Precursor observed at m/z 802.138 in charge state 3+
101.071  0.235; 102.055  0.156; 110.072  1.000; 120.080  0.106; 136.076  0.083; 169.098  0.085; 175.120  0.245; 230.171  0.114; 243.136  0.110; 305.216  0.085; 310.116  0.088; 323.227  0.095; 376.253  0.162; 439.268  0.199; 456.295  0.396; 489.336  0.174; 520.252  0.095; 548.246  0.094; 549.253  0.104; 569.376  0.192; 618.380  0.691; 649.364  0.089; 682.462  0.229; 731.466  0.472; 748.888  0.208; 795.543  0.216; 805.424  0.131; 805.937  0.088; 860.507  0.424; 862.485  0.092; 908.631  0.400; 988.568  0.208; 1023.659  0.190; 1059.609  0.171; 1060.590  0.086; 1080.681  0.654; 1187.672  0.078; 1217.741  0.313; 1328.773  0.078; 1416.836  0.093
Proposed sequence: [TMTpro]-ALELEQAQHGDLLLLPALR, 0.99
Intensity explained: 88%; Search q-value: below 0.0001; Protein: Beta-1,3-galactosyltransferase 6 (B3galt6, Q91Z92); Protein positions: 104-122; Organism: Mus musculus; Observed mass: 2403.392 Da; Residues whose order the peaks leave open: P16-L18
Assigned peaks: Imm-Q (101.071), Imm-E (102.055), Imm-H (110.072), int. PA (169.098), y1 (175.120), int. LE (243.136), whole tag (305.216), int. HGD (310.116), b1 (376.253), y4-17 (439.268), y4 (456.295), b2 (489.336), y5 (569.376), b3 (618.380), y6 (682.462), b4 (731.466), b11(2+) (748.888), y7 (795.543), b12(2+) (805.424), b5 (860.507), y8 (908.631), b6 (988.568), y9 (1023.659), b7 (1059.609), y10 (1080.681), b8 (1187.672), y11 (1217.741), y12-17 (1328.773), y13 (1416.836)

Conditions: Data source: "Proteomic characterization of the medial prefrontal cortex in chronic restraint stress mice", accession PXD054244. Species: Mus musculus. Recorded for this sample: material: medial prefrontal cortex. The enzyme used for digestion was trypsin. Source instrument: Orbitrap Fusion Lumos.